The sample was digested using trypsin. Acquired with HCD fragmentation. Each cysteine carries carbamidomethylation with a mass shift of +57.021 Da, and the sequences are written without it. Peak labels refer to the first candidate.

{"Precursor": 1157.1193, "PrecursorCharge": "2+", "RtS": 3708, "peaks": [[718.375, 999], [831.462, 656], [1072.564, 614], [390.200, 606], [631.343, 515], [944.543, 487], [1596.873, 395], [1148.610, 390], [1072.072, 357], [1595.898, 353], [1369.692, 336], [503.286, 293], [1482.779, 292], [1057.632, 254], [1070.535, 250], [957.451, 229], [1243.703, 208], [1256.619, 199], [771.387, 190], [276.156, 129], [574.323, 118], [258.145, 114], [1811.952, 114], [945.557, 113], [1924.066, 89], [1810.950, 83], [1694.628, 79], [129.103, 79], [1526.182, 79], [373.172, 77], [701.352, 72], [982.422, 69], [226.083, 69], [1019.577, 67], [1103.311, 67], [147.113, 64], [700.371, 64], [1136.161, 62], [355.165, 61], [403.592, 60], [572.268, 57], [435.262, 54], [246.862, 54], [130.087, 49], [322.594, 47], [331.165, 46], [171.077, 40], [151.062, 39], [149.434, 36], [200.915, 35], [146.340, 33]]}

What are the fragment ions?
147.113 -> y1; 276.156 -> y2; 390.200 -> y3; 503.286 -> y4; 574.323 -> y5; 631.343 -> y6; 718.375 -> y7; 831.462 -> y8; 944.543 -> y9; 1057.632 -> y10; 1243.703 -> y11; 1072.072 -> y19 2+; 771.387 -> b7; 957.451 -> b9; 1070.535 -> b10; 1256.619 -> b11; 1369.692 -> b12; 1482.779 -> b13; 1810.950 -> b17; 1924.066 -> b18; 129.103 -> y1-H2O; 130.087 -> y1-NH3; 258.145 -> y2-H2O; 373.172 -> y3-NH3; 700.371 -> y7-H2O; 701.352 -> y7-NH3; 1148.610 -> p-NH3 2+; 1072.564 -> y19 2+ isotope; 1811.952 -> b17 isotope

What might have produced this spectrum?
GIPESMRGELWLLLSGAINEK
Chance of being right: 0.99

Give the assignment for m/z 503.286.
The peak at m/z 503.286 comes from y4, that is, the last 4 residues (INEK), charge 1+.

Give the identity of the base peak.
m/z 718.375 is y7: the last 7 residues (SGAINEK), charge 1+.